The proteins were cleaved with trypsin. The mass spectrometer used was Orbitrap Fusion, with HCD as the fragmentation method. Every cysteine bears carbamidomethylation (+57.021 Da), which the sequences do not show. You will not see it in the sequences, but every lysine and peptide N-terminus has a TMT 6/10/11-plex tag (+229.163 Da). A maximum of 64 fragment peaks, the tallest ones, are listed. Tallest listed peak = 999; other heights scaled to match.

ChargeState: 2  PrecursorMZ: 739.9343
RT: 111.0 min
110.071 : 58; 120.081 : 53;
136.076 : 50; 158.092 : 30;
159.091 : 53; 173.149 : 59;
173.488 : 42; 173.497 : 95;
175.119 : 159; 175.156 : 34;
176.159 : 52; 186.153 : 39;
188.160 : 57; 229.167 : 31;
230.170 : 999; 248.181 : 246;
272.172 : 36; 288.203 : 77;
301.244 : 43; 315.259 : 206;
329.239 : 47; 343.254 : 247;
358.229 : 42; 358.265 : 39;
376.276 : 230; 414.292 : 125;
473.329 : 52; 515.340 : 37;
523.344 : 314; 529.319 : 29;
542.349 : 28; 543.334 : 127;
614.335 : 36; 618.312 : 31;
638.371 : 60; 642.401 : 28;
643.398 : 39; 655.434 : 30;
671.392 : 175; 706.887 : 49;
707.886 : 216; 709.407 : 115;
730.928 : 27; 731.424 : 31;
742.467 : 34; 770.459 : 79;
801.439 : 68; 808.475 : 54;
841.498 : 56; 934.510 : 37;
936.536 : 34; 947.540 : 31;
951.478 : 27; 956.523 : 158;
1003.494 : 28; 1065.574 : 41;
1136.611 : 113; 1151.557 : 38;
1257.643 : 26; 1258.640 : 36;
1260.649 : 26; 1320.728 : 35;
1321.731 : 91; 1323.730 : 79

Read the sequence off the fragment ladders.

Precursor neutral mass is 1477.854 Da (m/z 739.9343, charge state 2+).

y ladder (C-terminus first), start = water + proton (19.018):
y1 376.276: +357.258 = K(+229.16)
y2 523.344: +147.068 = F
y3 638.371: +115.027 = D
y4 709.407: +71.036 = A
y5 808.475: +99.068 = V
y6 936.536: +128.061 = Q
y7 1065.574: +129.038 = E
y8 1136.611: +71.037 = A
Gap between the last y ion and the whole peptide (MH+): 342.25 = L/I with the terminal +229.16

b ions read from the N-terminal end; the starting point is a proton (1.007):
b1 343.254: +342.247 = L/I with the terminal +229.16
b2 414.292: +71.038 = A
b3 543.334: +129.042 = E
b4 671.392: +128.058 = Q
b5 770.459: +99.067 = V
b6 841.498: +71.039 = A
b7 956.523: +115.025 = D
How far from the last b ion to MH+ minus water? 504.33 = perhaps F + K(+229.16) (order unknown)

The peptide matched here is IAEQVADFK; its mass is calculated as 1477.855 Da. Caveat: nothing in these steps tells L from I.

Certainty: secure, 99%
Marked peaks:
- F immonium, 120.081
- tag ion, 230.170
- a1, 315.259
- b1, 343.254
- y1-18, 358.265
- y1, 376.276
- b2, 414.292
- a3, 515.340
- y2, 523.344
- b3, 543.334
- y3, 638.371
- a4, 643.398
- b4, 671.392
- y4, 709.407
- p-18^2, 730.928
- p-17^2, 731.424
- a5, 742.467
- b5, 770.459
- y5, 808.475
- b6, 841.498
- y6, 936.536
- b7, 956.523
- y7, 1065.574
- y8, 1136.611